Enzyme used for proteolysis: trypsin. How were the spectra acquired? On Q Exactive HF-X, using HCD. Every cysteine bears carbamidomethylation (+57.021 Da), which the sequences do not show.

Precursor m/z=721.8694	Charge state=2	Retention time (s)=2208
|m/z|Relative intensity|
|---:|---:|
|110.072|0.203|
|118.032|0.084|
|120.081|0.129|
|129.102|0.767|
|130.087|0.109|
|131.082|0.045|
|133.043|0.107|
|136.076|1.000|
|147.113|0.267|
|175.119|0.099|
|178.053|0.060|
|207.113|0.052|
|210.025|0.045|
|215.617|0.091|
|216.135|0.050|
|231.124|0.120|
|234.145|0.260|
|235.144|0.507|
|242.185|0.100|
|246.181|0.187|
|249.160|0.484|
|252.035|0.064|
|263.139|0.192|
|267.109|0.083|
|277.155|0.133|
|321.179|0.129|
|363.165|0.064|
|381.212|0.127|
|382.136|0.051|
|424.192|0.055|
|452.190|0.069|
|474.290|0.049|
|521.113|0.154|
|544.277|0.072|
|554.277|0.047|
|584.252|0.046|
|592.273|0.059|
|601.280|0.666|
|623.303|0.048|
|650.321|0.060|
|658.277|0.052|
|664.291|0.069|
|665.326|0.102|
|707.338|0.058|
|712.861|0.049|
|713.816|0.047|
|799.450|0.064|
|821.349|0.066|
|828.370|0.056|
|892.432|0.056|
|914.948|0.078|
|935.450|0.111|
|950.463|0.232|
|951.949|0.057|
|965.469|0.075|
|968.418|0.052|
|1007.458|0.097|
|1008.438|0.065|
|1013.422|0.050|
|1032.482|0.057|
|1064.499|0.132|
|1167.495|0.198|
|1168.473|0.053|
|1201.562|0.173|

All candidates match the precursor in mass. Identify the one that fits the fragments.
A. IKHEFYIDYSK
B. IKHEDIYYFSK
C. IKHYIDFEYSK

Result: B, IKHEDIYYFSK. b and y ions matched to peaks: 8 for A, 11 for B and 7 for C.

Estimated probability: 99%
Ions assigned: 110.072 (immonium H) | 120.081 (immonium F) | 129.102 (y(1)-18) | 130.087 (y(1)-17) | 136.076 (immonium Y) | 147.113 (y(1)) | 216.135 (y(2)-18) | 234.145 (y(2)) | 242.185 (b(2)) | 267.109 (int(HE)) | 381.212 (y(3)) | 382.136 (int(HED)) | 544.277 (y(4)) | 592.273 (y(9)-18(2+)) | 601.280 (y(9)(2+)) | 665.326 (y(10)(2+)) | 707.338 (y(5)) | 712.861 (p-18(2+)) | 935.450 (y(7)) | 1064.499 (y(8)) | 1201.562 (y(9))
Probable second peptide in the scan: YICDNQDTISSK/2 at m/z 722.32, with 277.155 (b(2)) | 321.179 (y(3)) | 892.432 (y(8)) | 1007.458 (y(9)) | 1167.495 (y(10))